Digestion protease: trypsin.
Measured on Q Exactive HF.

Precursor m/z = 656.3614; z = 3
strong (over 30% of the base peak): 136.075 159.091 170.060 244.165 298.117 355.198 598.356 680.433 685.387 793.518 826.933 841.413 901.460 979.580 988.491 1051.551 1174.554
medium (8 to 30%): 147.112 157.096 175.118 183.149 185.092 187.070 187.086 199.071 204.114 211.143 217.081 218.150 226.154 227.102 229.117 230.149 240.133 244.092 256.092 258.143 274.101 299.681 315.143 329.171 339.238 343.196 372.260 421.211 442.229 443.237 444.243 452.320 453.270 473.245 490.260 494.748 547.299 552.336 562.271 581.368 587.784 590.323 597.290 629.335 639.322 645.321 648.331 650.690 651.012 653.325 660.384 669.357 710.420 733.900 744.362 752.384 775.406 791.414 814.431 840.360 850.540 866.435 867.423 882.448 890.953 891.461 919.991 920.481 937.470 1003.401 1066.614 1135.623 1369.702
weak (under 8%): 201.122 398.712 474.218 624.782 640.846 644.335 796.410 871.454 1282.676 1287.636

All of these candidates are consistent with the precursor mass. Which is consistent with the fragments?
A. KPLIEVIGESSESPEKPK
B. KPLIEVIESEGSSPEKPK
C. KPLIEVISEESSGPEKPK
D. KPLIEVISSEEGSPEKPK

Result: A, KPLIEVIGESSESPEKPK. Ion matches (b and y): 28 for A, 22 for B, 19 for C and 22 for D.

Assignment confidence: 99%
Ion assignments: 147.112 is y1 | 244.165 is y2 | 372.260 is y3 | 598.356 is y5 | 299.681 is y5(2+) | 685.387 is y6 | 343.196 is y6(2+) | 814.431 is y7 | 901.460 is y8 | 988.491 is y9 | 494.748 is y9(2+) | 1174.554 is y11 | 587.784 is y11(2+) | 1287.636 is y12 | 871.454 is y16(2+) | 919.991 is y17(2+) | 226.154 is b2 | 339.238 is b3 | 452.320 is b4 | 581.368 is b5 | 680.433 is b6 | 793.518 is b7 | 850.540 is b8 | 979.580 is b9 | 1066.614 is b10 | 1282.676 is b12 | 1369.702 is b13 | 733.900 is b14(2+) | 796.410 is y7-18 | 398.712 is y7-18(2+) | 442.229 is y8-18(2+) | 218.150 is b4-17(2+) | 1135.623 is b11-18 | 650.690 is precursor-17(3+) | 256.092 is int(GES-18) | 274.101 is int(GES) | 355.198 is int(PEK) | 453.270 is int(PLIE) | 552.336 is int(PLIEV)
Likely also present: WQADSVTKPLPSPSPNSR (3+), giving 175.118 is y1 | 315.143 is b2 | 473.245 is y4 | 744.362 is y7 | 841.413 is y8 | 1051.551 is y10